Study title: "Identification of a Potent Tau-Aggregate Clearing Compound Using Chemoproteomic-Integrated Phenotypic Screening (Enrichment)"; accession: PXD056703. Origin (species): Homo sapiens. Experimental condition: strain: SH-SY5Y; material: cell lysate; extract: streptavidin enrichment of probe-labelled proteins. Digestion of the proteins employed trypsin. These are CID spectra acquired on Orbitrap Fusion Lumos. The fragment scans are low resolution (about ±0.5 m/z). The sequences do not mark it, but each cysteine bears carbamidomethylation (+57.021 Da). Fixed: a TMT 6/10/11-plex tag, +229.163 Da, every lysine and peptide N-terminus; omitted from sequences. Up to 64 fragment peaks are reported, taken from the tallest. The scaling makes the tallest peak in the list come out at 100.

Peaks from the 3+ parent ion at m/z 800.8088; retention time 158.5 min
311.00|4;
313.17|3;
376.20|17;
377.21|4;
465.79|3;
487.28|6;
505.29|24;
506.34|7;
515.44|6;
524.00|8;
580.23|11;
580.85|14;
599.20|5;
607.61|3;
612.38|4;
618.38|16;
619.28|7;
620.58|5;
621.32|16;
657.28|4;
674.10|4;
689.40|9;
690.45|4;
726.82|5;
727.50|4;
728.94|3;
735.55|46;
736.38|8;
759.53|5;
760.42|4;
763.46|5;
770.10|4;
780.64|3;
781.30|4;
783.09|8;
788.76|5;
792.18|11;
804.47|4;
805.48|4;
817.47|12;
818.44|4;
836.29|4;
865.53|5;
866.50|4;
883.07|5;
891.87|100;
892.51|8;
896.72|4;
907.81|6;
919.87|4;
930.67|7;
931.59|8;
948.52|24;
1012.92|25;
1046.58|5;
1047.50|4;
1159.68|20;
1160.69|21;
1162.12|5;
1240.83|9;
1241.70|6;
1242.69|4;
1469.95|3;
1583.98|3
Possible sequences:
1) LYQGINQLPNVIQALEK with an M+1 precursor, probability 90%
Modified residues: only the fixed ones
Chemical formula: C104[13C]8H185N25[15N]2O30
Explained intensity: 68%
Neutral mass: 2399.405 Da (M+1 peak)
Residues whose order the peaks leave open: L1-I5, N6-Q7, P9-N10
Fragment ions: y1 (376.20), y2 (505.29), y3 (618.38), y4 (689.40), y5 (817.47), y6 (930.67), y6++ (465.79), y7++ (515.44), y9 (1240.83), y9++ (621.32), b5 (804.47), b7 (1046.58), b8 (1159.68), b8++ (580.23), b11 (1469.95), b11++ (735.55), b12++ (792.18), b14++ (891.87), b15++ (948.52), b16++ (1012.92), y2-H2O (487.28), b12-H2O++ (783.09), y1 isotope (377.21), y3 isotope (619.28), y4 isotope (690.45), y5 isotope (818.44), b7 isotope (1047.50), y9 isotope (1241.70)